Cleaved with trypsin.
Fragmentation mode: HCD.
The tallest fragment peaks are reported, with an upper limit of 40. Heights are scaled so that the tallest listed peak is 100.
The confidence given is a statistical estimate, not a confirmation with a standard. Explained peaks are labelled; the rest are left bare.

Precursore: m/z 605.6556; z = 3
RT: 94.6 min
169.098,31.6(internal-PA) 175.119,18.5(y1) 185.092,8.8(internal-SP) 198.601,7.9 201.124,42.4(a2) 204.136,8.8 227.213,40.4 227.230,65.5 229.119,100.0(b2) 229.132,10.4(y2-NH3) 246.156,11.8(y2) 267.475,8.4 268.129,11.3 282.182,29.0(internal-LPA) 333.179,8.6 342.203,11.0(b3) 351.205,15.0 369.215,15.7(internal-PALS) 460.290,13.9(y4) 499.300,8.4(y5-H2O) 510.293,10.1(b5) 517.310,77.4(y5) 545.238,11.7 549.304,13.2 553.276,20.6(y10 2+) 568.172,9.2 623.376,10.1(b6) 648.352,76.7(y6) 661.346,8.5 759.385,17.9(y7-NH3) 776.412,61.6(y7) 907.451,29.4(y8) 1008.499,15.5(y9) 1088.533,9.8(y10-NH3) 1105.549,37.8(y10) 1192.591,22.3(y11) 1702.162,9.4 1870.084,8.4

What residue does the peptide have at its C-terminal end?
Arginine, i.e. R.

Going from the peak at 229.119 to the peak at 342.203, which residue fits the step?
They sit 113.084 apart, and that matches leucine or isoleucine (L/I) (residue mass 113.084).

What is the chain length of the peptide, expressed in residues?
Residues: 17.

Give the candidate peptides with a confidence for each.
#1 VELPALSPTMQMGTIAR [99%]

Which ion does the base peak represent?
The peak at m/z 229.119 belongs to b2, i.e. the first 2 residues (VE), charge 1+.

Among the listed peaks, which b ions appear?
b2, b3, b5 and b6.